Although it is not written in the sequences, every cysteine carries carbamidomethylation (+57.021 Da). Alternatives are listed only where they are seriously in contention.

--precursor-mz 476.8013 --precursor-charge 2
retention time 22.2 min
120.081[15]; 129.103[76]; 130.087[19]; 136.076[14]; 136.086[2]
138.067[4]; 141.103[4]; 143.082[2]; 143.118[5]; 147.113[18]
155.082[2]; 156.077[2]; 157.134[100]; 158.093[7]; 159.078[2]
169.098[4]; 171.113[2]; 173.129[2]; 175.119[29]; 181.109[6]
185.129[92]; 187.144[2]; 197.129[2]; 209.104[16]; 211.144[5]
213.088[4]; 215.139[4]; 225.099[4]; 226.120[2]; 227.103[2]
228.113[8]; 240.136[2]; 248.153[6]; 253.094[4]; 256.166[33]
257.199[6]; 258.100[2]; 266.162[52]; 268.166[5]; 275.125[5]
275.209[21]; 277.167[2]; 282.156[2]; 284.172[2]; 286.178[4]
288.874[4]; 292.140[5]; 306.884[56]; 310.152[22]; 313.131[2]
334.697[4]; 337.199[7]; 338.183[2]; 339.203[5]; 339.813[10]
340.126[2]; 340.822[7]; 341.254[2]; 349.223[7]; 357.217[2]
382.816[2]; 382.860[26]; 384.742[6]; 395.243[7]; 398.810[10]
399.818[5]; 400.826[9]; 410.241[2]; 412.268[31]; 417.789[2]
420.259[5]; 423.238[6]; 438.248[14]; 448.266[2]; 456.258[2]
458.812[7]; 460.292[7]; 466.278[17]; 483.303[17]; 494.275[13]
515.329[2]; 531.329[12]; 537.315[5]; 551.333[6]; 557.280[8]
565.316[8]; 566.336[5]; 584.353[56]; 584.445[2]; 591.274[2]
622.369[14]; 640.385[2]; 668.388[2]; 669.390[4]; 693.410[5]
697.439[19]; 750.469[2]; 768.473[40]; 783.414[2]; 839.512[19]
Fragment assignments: 147.113 [y1]; 275.209 [y2]; 412.268 [y3]; 483.303 [y4]; 584.353 [y5]; 697.439 [y6]; 349.223 [y6 2+]; 768.473 [y7]; 384.742 [y7 2+]; 839.512 [y8]; 420.259 [y8 2+]; 185.129 [b2]; 256.166 [b3]; 129.103 [y1-H2O]; 130.087 [y1-NH3]; 257.199 [y2-H2O]; 395.243 [y3-NH3]; 466.278 [y4-NH3]; 750.469 [y7-H2O]; 157.134 [a2]; 143.082 [int AA]; 181.109 [int AH-CO]; 187.144 [int IT-CO]; 197.129 [int IT-H2O]; 209.104 [int AH]; 215.139 [int IT]; 266.162 [int HK]; 268.166 [int AIT-H2O]; 286.178 [int AIT]; 292.140 [int TAH-H2O]; 310.152 [int TAH]; 337.199 [int AHK]; 357.217 [int AAIT]; 423.238 [int ITAH]; 438.248 [int TAHK]
Plausible peptides:
#1 LAAITAHKK, 0.99
Chemical formula: C43H77N13O11 | Monoisotopic mass: 951.5866 Da | Share of listed intensity explained: 64% | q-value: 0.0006 | Observed mass: 951.588 Da

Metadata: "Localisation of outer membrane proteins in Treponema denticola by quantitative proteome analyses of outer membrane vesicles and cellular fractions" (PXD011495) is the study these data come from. The sample was taken from Treponema denticola ATCC 35405. Experimental condition: strain: ATCC 35405. Digested with trypsin. Which instrument and fragmentation? Q Exactive and HCD.